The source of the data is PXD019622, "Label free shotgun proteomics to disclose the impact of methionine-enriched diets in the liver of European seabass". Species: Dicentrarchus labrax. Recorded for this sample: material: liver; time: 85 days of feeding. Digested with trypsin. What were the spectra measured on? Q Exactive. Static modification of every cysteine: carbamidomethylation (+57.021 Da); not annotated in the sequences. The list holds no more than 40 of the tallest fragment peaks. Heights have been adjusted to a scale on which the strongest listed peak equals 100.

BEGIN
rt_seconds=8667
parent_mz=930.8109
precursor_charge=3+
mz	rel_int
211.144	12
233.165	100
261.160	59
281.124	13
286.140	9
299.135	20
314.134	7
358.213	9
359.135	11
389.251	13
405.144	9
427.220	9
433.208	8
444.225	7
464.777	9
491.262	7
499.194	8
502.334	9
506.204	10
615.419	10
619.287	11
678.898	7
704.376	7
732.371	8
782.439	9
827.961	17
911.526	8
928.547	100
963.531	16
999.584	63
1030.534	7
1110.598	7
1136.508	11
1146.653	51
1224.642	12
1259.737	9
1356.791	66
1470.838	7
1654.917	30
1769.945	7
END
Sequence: FIIDGWSAMDPSNPLFAPSELLNKK
Probability: 0.99
Chemical formula: C129H196N30O37S; Calculated monoisotopic mass: 2789.4098 Da; Protein match: Hydroxyacyl-coenzyme A dehydrogenase, mitochondrial (hadh, A0A8C4ENF5); Location: 267-291; Protein's organism: Dicentrarchus labrax; Measured neutral mass: 2789.411 Da; Stretches of unproven order: F1-I2, I3-W6, S7-M9, P11-S12, P18-E20, N23-K25
Annotation: 211.144 is int. PL | 233.165 is a2 | 261.160 is b2 | 281.124 is int. PSN-H2O | 286.140 is int. IDG | 299.135 is int. PSN | 314.134 is int. PSE | 358.213 is int. PLF | 359.135 is int. DGW | 389.251 is y3 | 405.144 is int. SAMD | 427.220 is int. PSEL | 464.777 is y8^2 | 502.334 is y4 | 615.419 is y5 | 678.898 is y12^2 | 704.376 is a6 | 732.371 is b6 | 827.961 is y15^2 | 911.526 is y8-NH3 | 928.547 is y8 | 999.584 is y9 | 1136.508 is b10 | 1146.653 is y10 | 1259.737 is y11 | 1356.791 is y12 | 1470.838 is y13 | 1654.917 is y15 | 1769.945 is y16